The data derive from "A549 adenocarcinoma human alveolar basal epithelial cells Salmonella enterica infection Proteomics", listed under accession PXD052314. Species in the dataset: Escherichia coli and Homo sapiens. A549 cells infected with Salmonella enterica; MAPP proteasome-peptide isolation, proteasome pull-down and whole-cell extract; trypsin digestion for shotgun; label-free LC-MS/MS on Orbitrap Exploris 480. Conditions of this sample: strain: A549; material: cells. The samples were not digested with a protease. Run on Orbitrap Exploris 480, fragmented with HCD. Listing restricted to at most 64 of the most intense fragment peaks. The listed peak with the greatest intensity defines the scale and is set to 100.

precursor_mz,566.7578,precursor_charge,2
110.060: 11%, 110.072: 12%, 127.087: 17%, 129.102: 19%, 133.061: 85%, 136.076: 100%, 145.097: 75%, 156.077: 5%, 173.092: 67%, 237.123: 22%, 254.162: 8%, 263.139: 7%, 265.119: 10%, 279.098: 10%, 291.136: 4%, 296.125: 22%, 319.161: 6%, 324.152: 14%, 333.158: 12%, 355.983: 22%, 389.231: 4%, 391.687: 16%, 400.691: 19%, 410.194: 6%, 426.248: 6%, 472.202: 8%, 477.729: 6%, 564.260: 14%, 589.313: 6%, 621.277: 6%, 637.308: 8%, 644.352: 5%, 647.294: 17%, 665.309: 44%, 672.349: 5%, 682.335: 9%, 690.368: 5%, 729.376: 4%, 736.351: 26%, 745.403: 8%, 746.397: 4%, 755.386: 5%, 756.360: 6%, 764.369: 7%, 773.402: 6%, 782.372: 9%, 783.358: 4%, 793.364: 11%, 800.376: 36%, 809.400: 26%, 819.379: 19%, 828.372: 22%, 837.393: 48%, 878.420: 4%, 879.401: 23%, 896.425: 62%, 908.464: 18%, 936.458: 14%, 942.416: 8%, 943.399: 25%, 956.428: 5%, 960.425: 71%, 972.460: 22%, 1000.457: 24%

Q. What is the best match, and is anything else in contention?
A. {"ATPRYM(ox)TYN": "99%"}

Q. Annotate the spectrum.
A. y1 133.061; y2 296.125; y7 960.425; b2 173.092; b4 426.248; b5 589.313; b6 736.351; b7 837.393; b8 1000.457; y2-NH3 279.098; y7-CH4SO 896.425; y7-H2O 942.416; y7-NH3 943.399; y7-NH3++ 472.202; b6-CH4SO 672.349; b7-H2O 819.379; b7-H2O++ 410.194; b8-CH4SO 936.458; a2 145.097; a7 809.400; a8 972.460; int TY-CO 237.123; int PR 254.162; int TY 265.119; int PRYM(ox) 564.260; int PRYM(ox)T 665.309; int PRYM(ox)TY 828.372; immonium Y 136.076